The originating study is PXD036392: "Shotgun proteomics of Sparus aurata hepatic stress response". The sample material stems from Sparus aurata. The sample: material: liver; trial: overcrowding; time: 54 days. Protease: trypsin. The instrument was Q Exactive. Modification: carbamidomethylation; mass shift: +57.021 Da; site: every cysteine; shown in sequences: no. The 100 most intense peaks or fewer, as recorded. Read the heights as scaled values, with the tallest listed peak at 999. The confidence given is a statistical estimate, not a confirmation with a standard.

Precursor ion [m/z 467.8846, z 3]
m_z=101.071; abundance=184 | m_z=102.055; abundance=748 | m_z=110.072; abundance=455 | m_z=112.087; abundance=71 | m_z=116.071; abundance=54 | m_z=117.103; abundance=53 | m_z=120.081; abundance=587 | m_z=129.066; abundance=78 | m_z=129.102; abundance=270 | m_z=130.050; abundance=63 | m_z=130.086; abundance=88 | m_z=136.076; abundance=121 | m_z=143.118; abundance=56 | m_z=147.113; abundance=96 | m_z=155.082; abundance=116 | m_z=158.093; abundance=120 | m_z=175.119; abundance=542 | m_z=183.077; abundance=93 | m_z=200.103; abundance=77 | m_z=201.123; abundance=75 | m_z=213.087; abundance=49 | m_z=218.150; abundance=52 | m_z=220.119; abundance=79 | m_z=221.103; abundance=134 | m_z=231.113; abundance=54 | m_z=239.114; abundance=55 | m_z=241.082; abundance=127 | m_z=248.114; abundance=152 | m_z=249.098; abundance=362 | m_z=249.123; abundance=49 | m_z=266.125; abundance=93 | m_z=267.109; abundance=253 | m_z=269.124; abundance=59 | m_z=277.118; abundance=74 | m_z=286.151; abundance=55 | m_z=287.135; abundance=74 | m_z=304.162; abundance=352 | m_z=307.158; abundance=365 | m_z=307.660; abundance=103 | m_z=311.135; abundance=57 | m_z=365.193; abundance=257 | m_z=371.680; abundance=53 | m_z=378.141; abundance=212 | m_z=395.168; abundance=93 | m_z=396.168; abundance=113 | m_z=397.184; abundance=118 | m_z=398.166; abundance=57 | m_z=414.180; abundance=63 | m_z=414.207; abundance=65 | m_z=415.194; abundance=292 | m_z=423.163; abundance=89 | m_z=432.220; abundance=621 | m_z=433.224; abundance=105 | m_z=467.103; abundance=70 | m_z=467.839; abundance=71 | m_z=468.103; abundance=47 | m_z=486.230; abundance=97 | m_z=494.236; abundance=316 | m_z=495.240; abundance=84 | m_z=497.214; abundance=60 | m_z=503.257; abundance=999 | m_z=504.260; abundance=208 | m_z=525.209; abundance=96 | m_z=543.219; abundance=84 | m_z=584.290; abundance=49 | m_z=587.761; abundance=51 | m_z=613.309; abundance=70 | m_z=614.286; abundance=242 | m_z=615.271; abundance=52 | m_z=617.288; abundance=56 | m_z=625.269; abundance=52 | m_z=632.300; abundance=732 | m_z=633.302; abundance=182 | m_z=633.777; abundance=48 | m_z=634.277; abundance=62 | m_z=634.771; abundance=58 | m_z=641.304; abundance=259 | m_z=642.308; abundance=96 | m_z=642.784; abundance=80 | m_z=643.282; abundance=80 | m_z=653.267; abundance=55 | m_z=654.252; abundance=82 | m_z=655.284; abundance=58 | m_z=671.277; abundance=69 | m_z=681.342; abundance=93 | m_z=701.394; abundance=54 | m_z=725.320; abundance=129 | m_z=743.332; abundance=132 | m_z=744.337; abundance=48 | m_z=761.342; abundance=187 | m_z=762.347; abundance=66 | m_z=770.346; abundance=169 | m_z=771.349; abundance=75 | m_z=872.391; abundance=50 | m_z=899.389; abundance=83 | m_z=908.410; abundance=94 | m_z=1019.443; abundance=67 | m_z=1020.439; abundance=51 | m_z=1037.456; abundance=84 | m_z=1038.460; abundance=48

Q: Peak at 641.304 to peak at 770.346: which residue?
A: For a gap of 129.042, the match is glutamate (E), with residue mass 129.043.

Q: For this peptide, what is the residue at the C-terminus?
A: R, that is, arginine.

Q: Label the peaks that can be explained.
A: 175.119 y(1); 304.162 y(2); 432.220 y(3); 503.257 y(4); 632.300 y(5); 761.342 y(6); 908.410 y(7); 1037.456 y(8); 587.761 y(9)²⁺; 365.193 b(3); 494.236 b(4); 641.304 b(5); 770.346 b(6); 899.389 b(7); 158.093 y(1)-NH3; 286.151 y(2)-H2O; 287.135 y(2)-NH3; 414.207 y(3)-H2O; 415.194 y(3)-NH3; 486.230 y(4)-NH3; 614.286 y(5)-H2O; 615.271 y(5)-NH3; 743.332 y(6)-H2O; 1019.443 y(8)-H2O; 642.784 y(10)-H2O²⁺; 643.282 y(10)-NH3²⁺; 613.309 a(5); 200.103 internal AQ; 239.114 internal HE-CO; 249.098 internal HE-H2O; 249.123 internal EF-CO; 266.125 internal QH; 267.109 internal HE; 277.118 internal EF; 395.168 internal QHE; 396.168 internal HEF-H2O; 414.180 internal HEF; 543.219 internal HEFE; 101.071 immonium Q; 102.055 immonium E; 110.072 immonium H; 112.087 immonium R-NH3; 120.081 immonium F; 433.224 y(3) isotope; 495.240 b(4) isotope; 504.260 y(4) isotope; 633.302 y(5) isotope; 642.308 b(5) isotope; 744.337 y(6)-H2O isotope; 762.347 y(6) isotope; 771.349 b(6) isotope; 1020.439 y(8)-H2O isotope; 1038.460 y(8) isotope

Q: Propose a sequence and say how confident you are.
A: VQHEFEEAQER
Chance of being right: 0.99

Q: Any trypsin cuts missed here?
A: Zero.